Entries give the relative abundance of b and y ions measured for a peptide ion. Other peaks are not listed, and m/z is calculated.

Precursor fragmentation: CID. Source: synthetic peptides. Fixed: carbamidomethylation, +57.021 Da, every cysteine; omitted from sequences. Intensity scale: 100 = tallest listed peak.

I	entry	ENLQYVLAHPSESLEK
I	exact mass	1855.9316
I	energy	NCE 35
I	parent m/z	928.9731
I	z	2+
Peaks
276.155 [1] <y2+>, 357.177 [2] <b3+>, 389.239 [1] <y3+>, 476.271 [9] <y4+>, 485.235 [2] <b4+>
499.251 [1] <y9++>, 555.793 [1] <y10++>, 583.304 [1] <b10++>, 605.314 [4] <y5+>, 605.327 [4] <y11++>
648.299 [5] <b5+>, 686.859 [2] <y12++>, 691.341 [1] <b12++>, 692.346 [20] <y6+>, 747.367 [8] <b6+>
750.888 [9] <y13++>, 789.399 [100] <y7+>, 791.399 [2] <b14++>, 807.430 [14] <y14++>, 855.920 [4] <b15++>
860.451 [5] <b7+>, 864.452 [10] <y15++>, 926.458 [1] <y8+>, 931.488 [1] <b8+>, 997.495 [60] <y9+>
1068.547 [44] <b9+>, 1110.579 [66] <y10+>, 1165.600 [1] <b10+>, 1209.647 [39] <y11+>, 1252.632 [1] <b11+>
1372.711 [27] <y12+>, 1381.675 [6] <b12+>, 1468.707 [2] <b13+>, 1500.769 [4] <y13+>, 1581.791 [3] <b14+>
1613.853 [1] <y14+>, 1710.833 [7] <b15+>
$$$$

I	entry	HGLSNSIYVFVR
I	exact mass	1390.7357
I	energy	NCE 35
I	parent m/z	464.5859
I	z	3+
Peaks
175.119 [2] <y1+>, 195.088 [1] <b2+>, 198.106 [1] <b4++>, 211.132 [1] <y3++>, 255.127 [1] <b5++>
260.666 [4] <y4++>, 274.187 [4] <y2+>, 298.643 [6] <b6++>, 308.172 [1] <b3+>, 342.197 [45] <y5++>
355.185 [52] <b7++>, 395.204 [1] <b4+>, 398.739 [6] <y6++>, 421.256 [25] <y3+>, 436.717 [28] <b8++>
442.255 [4] <y7++>, 486.251 [13] <b9++>, 499.277 [1] <y8++>, 509.247 [2] <b5+>, 520.324 [25] <y4+>
542.793 [1] <y9++>, 559.785 [7] <b10++>, 596.279 [36] <b6+>, 599.335 [1] <y10++>, 609.319 [4] <b11++>
683.388 [100] <y5+>, 709.363 [25] <b7+>, 796.472 [2] <y6+>, 872.426 [5] <b8+>, 883.504 [1] <y7+>
971.495 [1] <b9+>, 1118.563 [1] <b10+>
$$$$

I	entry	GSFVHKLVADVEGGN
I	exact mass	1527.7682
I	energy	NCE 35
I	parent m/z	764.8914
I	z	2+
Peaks
247.104 [5] <y3+>, 292.129 [3] <b3+>, 376.146 [17] <y4+>, 385.221 [2] <b7++>, 391.198 [3] <b4+>
434.756 [2] <b8++>, 470.274 [4] <b9++>, 475.215 [21] <y5+>, 501.267 [3] <y10++>, 528.257 [33] <b5+>
569.796 [13] <y11++>, 577.322 [15] <b11++>, 590.242 [18] <y6+>, 619.330 [10] <y12++>, 641.843 [38] <b12++>
656.352 [25] <b6+>, 661.279 [49] <y7+>, 670.354 [18] <b13++>, 692.865 [7] <y13++>, 698.865 [38] <b14++>
736.381 [10] <y14++>, 769.436 [11] <b7+>, 868.504 [100] <b8+>, 873.431 [12] <y9+>, 939.541 [53] <b9+>
1001.526 [29] <y10+>, 1054.568 [50] <b10+>, 1138.585 [27] <y11+>, 1153.636 [55] <b11+>, 1237.654 [3] <y12+>
1282.679 [14] <b12+>, 1339.700 [2] <b13+>, 1384.722 [1] <y13+>, 1396.722 [2] <b14+>
$$$$